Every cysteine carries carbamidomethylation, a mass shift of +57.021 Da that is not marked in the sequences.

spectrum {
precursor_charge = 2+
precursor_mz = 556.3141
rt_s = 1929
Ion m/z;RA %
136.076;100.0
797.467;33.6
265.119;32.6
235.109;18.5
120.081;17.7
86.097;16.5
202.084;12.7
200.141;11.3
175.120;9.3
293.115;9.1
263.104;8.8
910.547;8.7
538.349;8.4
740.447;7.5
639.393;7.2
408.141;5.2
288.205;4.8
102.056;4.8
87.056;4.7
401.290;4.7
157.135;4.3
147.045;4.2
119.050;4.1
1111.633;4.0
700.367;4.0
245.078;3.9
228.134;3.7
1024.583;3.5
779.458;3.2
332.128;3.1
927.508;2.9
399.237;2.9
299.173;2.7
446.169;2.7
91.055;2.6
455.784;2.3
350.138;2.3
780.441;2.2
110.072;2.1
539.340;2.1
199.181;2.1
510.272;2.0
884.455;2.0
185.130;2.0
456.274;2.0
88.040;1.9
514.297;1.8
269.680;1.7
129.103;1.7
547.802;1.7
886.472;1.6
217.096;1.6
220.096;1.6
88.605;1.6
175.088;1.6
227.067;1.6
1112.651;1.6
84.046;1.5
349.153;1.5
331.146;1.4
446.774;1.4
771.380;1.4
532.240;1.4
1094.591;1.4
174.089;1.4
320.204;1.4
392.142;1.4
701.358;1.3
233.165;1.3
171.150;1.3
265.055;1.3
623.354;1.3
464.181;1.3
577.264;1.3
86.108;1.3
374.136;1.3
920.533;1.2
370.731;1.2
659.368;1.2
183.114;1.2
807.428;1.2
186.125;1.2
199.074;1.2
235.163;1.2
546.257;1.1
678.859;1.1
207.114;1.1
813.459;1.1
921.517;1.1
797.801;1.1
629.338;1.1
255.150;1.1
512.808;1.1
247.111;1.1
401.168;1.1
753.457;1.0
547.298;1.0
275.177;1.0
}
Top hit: SNLGTTHLLR
Confidence in the match: fairly high
Lower-ranked matches: none in contention
Mods: none
Elemental formula: C47H82N16O15
Monoisotopic mass: 1110.6146 Da
Intensity explained: 31%
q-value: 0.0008
Protein: Cytochrome b-c1 complex subunit 2, mitochondrial (UQCRC2, P22695)
Location: 75-84
Specificity: one end was not made by the enzyme
Order taken from the database: none
Matched peaks: 175.120 y1, 288.205 y2, 401.290 y3, 538.349 y4, 639.393 y5, 320.204 y5^2, 740.447 y6, 370.731 y6^2, 797.467 y7, 399.237 y7^2, 910.547 y8, 455.784 y8^2, 1024.583 y9, 512.808 y9^2, 202.084 b2, 779.458 y7-H2O, 780.441 y7-NH3, 446.774 y8-H2O^2, 174.089 a2, 547.802 precursor-NH3^2, 1111.633 precursor, 86.097 imm(L/I), 87.056 imm(N), 110.072 imm(H)

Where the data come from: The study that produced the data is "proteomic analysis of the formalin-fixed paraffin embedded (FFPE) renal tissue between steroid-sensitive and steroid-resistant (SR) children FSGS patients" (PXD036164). The sample analysed here came from Homo sapiens. Experimental condition: material: kidney biopsy, formalin-fixed paraffin-embedded; clinical group: focal segmental glomerulosclerosis (children). Digestion protease: trypsin. Setup: Q Exactive HF, HCD.